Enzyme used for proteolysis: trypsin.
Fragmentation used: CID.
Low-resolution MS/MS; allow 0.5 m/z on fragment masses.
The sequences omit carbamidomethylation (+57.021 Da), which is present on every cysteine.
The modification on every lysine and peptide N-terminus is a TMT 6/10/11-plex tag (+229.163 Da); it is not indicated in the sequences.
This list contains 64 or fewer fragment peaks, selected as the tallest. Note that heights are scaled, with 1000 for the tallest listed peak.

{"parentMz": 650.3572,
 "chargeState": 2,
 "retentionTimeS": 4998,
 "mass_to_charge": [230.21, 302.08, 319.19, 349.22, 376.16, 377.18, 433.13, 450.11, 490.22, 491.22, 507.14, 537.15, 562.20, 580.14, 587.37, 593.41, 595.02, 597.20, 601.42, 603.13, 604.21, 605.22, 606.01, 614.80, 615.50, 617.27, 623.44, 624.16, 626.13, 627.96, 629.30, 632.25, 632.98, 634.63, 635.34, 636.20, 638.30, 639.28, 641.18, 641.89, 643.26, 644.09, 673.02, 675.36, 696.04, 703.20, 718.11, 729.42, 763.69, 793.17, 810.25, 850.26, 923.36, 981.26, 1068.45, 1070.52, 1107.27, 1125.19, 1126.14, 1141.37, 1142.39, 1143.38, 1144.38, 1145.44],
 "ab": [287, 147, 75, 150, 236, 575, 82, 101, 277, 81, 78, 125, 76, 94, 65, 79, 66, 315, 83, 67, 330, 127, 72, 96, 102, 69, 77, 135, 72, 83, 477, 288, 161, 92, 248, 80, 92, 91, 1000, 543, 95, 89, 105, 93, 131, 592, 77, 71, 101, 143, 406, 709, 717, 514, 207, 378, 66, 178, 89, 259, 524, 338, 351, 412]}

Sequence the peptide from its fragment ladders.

The precursor, m/z 650.3572 with charge state 2+, has neutral mass 1298.700 Da.

The y ladder begins at 19.018 (water plus a proton) and is read from the C-terminus:
y? 319.19: +300.17 = a gap consistent with H + Y, or N + W
y? 450.11: +130.92 = M
y? 597.20: +147.09 = F
y? 696.04: +98.84 = V
y? 810.25: +114.21 = N
y? 923.36: +113.11 = L/I
Last y ion to whole peptide (MH+): 376.35 = F with the terminal +229.16

Stepping through the b ions from the N-terminus, beginning from a proton (1.007):
b1 377.18: +376.17 = F with the terminal +229.16
b2 490.22: +113.04 = L/I
b3 604.21: +113.99 = N
b4 703.20: +98.99 = V
b5 850.26: +147.06 = F
b6 981.26: +131.00 = M
b7 1068.45: +87.19 = S
Mass difference, last b ion to MH+ minus H2O: 213.25 = a gap consistent with G + R, or N + V

That gives FLNVFMS<213.25>; these steps do not settle the rest. Read L as L or I.

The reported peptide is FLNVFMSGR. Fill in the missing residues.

213.25: GR, 213.123 by calculation
Peptide mass: 1298.701 Da (calculated).

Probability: 99%
Annotated peaks:
y3-NH3 302.08
y3 319.19
a1 349.22
b1 377.18
y4-NH3 433.13
y4 450.11
b2 490.22
b2 isotope 491.22
y5-NH3 580.14
b3-NH3 587.37
y5 597.20
b3 604.21
b3 isotope 605.22
precursor-H2O++ 641.18
y6 696.04
b4 703.20
y7-NH3 793.17
y7 810.25
b5 850.26
y8 923.36
b6 981.26
b7 1068.45
b8-H2O 1107.27